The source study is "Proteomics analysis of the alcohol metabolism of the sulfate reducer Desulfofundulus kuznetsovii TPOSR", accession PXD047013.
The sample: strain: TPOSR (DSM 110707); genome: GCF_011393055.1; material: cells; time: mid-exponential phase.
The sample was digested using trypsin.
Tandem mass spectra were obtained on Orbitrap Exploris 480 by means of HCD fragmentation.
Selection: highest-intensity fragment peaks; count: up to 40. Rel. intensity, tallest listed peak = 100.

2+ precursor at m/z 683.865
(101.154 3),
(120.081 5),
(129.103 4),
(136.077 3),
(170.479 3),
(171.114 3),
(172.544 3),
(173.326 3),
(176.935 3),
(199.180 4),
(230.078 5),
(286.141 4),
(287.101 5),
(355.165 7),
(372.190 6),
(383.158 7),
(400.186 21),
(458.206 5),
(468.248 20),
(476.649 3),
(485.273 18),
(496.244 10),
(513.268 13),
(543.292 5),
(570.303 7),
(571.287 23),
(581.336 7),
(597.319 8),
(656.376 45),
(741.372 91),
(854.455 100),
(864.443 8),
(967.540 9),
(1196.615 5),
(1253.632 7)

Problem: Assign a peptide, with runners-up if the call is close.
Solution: LGDNILGSGFAFR
How sure: 0.99

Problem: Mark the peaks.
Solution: 597.319 y5 | 741.372 y7 | 854.455 y8 | 967.540 y9 | 1196.615 y11 | 1253.632 y12 | 171.114 b2 | 286.141 b3 | 400.186 b4 | 513.268 b5 | 383.158 b4-NH3 | 496.244 b5-NH3 | 372.190 a4 | 485.273 a5 | 230.078 int. DN | 287.101 int. GDN | 120.081 imm. F